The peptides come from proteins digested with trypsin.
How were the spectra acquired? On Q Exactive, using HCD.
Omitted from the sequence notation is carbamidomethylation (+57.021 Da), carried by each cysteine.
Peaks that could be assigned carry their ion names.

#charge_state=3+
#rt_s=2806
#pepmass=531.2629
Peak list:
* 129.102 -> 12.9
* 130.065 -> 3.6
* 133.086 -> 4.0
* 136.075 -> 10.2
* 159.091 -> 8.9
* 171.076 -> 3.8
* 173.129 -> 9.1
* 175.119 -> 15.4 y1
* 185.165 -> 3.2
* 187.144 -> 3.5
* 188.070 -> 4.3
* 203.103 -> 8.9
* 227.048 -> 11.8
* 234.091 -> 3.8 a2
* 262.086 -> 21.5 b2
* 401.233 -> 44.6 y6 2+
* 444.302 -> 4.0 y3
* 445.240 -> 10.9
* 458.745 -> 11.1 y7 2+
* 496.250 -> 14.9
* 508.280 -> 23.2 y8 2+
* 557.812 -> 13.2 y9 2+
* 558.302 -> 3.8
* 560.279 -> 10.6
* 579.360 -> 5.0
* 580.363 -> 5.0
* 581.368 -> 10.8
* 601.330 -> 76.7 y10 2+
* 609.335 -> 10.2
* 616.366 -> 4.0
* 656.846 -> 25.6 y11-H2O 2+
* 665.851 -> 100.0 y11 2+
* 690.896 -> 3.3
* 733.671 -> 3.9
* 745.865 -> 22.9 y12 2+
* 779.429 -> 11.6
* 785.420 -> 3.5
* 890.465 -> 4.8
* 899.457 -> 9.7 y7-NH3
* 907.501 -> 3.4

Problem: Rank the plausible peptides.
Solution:
1. TCESVVDVEELRR: 0.99

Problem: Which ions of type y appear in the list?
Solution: y1, y3, y6, y7, y8, y9, y10, y11 and y12.

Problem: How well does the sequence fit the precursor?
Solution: Calculated m/z 531.2630 implies an error of -0.2 ppm.

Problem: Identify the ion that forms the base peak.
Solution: The ion observed at m/z 665.851 is y11 2+. It represents the last 11 residues (ESVVDVEELRR), charge 2+.